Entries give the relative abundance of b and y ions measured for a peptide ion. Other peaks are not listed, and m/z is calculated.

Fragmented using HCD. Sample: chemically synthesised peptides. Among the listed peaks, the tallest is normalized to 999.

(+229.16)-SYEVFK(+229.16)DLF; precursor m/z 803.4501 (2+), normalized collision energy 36
317.202	150	b1
480.266	100	b2
606.855	110	b6²⁺
609.308	360	b3
664.369	999	b7²⁺
708.377	280	b4
720.911	180	b8²⁺
751.455	140	y4
855.445	160	b5
898.524	180	y5
997.592	130	y6
1126.635	90	y7
1289.698	100	y8

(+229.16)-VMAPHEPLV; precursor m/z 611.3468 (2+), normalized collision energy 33
231.170	260	y2
328.223	899	y3
383.218	729	b5²⁺
447.739	999	b6²⁺
457.266	50	y4
460.279	160	b2
496.265	619	b7²⁺
531.316	719	b3
552.807	250	b8²⁺
594.325	10	y5
628.369	160	b4
691.377	20	y6
765.428	340	b5
893.455	10	y8
894.471	749	b6

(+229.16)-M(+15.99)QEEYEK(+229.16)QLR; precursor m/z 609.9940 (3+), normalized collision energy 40
175.119	999	y1
288.203	150	y2
377.206	100	b1
387.263	619	y4²⁺
416.262	110	y3
451.785	50	y5²⁺
505.264	80	b2
533.316	400	y6²⁺
597.838	260	y7²⁺
634.307	50	b3
662.359	160	y8²⁺
706.860	20	b7²⁺
726.388	300	y9²⁺
763.349	70	b4
773.519	60	y4
902.562	30	y5
1065.625	40	y6
1194.668	40	y7

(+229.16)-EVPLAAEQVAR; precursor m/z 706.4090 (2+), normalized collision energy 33
175.119	190	y1
246.156	30	y2
345.224	20	y3
359.213	629	b1
458.281	559	b2
473.283	170	y4
477.772	20	y9²⁺
555.334	20	b3
602.326	30	y5
668.418	120	b4
673.363	50	y6
739.455	170	b5
744.400	80	y7
810.492	140	b6
857.484	60	y8
939.535	180	b7
954.537	999	y9
1053.605	270	y10
1067.593	120	b8
1166.662	50	b9
1237.699	70	b10

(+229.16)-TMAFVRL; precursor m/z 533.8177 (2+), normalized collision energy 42
132.102	50	y1
288.203	60	y2
331.218	200	b1
387.271	30	y3
462.258	260	b2
468.270	120	b6²⁺
533.295	929	b3
605.377	90	y5
680.364	999	b4
736.417	100	y6
779.432	200	b5

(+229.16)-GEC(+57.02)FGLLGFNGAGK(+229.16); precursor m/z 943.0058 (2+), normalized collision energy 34
287.192	180	b1
376.276	380	y1
416.234	529	b2
433.297	739	y2
504.334	200	y3
561.356	490	y4
576.265	400	b3
675.399	450	y5
723.333	310	b4
780.355	509	b5
822.467	220	y6
879.489	999	y7
893.439	799	b6
992.573	440	y8
1006.523	529	b7
1063.544	210	b8
1105.657	100	y9
1162.678	240	y10
1210.613	150	b9
1309.747	80	y11
1324.656	120	b10
1381.677	40	b11
1452.714	80	b12
1469.777	70	y12
1509.736	30	b13

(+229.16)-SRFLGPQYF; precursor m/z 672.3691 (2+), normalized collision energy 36
166.086	160	y1
317.202	30	b1
329.150	190	y2
367.232	40	b4²⁺
395.742	140	b5²⁺
444.269	290	b6²⁺
473.303	90	b2
508.298	999	b7²⁺
554.261	80	y4
589.830	260	b8²⁺
611.282	40	y5
620.372	50	b3
733.456	80	b4
790.477	200	b5
887.530	100	b6
1015.589	380	b7
1027.536	40	y8

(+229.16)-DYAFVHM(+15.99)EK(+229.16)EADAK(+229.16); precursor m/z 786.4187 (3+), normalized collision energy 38
345.197	567	b1
376.276	447	y1
447.313	999	y2
481.750	60	b6²⁺
508.260	298	b2
560.342	164	y6²⁺
562.340	134	y3
579.298	522	b3
624.864	104	y7²⁺
633.377	179	y4
698.381	268	y8²⁺
726.366	745	b4
762.419	149	y5
766.911	60	y9²⁺
798.418	75	b9²⁺
825.434	522	b5
889.979	15	y11²⁺
925.498	15	y12²⁺
955.972	30	b12²⁺
962.493	164	b6
991.490	30	b13²⁺
1119.677	30	y6
1248.720	30	y7

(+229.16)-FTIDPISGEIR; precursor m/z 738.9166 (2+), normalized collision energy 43
175.119	420	y1
288.203	529	y2
377.239	300	b1
417.246	20	y3
474.267	50	y4
478.286	300	b2
561.299	50	y5
591.370	90	b3
674.383	10	y6
706.397	539	b4
771.436	999	y7
803.450	40	b5
886.463	20	y8
916.534	20	b6
1100.595	20	y10
1189.630	10	b9

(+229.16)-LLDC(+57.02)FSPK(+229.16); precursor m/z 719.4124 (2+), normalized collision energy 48
343.254	999	b1
376.276	569	y1
456.338	270	b2
473.328	839	y2
560.361	170	y3
571.365	869	b3
707.429	50	y4
731.396	220	b4
867.460	50	y5
878.464	60	b5
965.496	40	b6
982.487	20	y6

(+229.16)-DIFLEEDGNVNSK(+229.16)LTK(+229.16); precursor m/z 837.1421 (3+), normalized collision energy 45
345.197	999	b1
376.276	150	y1
458.281	360	b2
474.336	20	y4²⁺
477.323	150	y2
517.852	20	y5²⁺
574.874	20	y6²⁺
590.407	90	y3
605.350	380	b3
624.408	10	y7²⁺
709.940	30	y9²⁺
718.434	140	b4
847.476	100	b5
976.519	30	b6
1034.697	20	y5
1091.546	50	b7
1262.610	20	b9

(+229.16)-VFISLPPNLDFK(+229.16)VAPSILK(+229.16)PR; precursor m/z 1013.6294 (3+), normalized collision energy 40
175.119	100	y1
272.172	140	y2
329.239	819	b1
476.307	779	b2
589.391	430	b3
629.430	60	y3
676.423	999	b4
742.514	50	y4
784.027	80	y10²⁺
789.507	450	b5
855.598	50	y5
857.561	559	y11²⁺
915.074	50	y12²⁺
915.550	90	b12²⁺
942.630	30	y6
1028.638	50	y14²⁺
1039.682	539	y7
1077.164	150	y15²⁺
1110.720	470	y8
1125.691	500	y16²⁺
1209.788	290	y9
1714.114	40	y11

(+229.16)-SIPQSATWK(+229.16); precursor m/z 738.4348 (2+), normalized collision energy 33
317.202	480	b1
376.276	220	y1
430.286	999	b2
523.795	110	y7²⁺
562.355	130	y2
580.337	40	y8²⁺
655.398	70	b4
663.403	140	y3
734.440	80	y4
742.430	60	b5
813.467	50	b6
821.472	130	y5
914.514	60	b7
949.530	30	y6
1046.583	809	y7
1100.594	30	b8
1159.667	50	y8

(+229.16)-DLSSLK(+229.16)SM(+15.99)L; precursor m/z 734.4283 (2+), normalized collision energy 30
345.197	999	b1
458.281	333	b2
551.847	666	b6²⁺
595.363	666	b7²⁺
668.881	666	b8²⁺